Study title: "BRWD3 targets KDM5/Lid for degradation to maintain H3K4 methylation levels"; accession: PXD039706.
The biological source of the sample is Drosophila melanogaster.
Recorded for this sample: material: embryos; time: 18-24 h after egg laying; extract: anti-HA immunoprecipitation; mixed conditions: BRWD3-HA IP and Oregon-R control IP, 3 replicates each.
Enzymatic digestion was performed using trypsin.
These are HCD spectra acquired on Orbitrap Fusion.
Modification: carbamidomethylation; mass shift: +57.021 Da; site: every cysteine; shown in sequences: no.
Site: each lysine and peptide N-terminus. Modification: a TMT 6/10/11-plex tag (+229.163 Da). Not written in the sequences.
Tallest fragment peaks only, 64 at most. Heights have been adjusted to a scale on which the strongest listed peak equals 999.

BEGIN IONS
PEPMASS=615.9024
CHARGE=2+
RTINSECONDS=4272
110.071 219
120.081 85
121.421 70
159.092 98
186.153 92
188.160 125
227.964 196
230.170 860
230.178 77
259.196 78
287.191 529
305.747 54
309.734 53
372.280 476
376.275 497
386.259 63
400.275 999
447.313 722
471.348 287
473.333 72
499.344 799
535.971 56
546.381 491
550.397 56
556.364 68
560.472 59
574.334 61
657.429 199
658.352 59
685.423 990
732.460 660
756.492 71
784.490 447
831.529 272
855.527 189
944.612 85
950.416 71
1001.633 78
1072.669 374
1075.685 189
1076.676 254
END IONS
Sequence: GLVWVAK
How sure: 0.99
Other possibilities: nothing close
Chemical formula: C54[13C]8H101N11[15N]2O12; Monoisotopic mass: 1229.7902 Da; Error: +0.1 ppm; Share of listed intensity explained: 78%; Backbone bonds with an ion: 6 of 6; Precursor neutral mass: 1229.790 Da
Annotation:
mz,ion
376.275,y1
447.313,y2
546.381,y3
732.460,y4
831.529,y5
944.612,y6
287.191,b1
400.275,b2
499.344,b3
685.423,b4
784.490,b5
855.527,b6
259.196,a1
372.280,a2
471.348,a3
657.429,a4
756.492,a5
159.092,imm. W
230.170,whole tag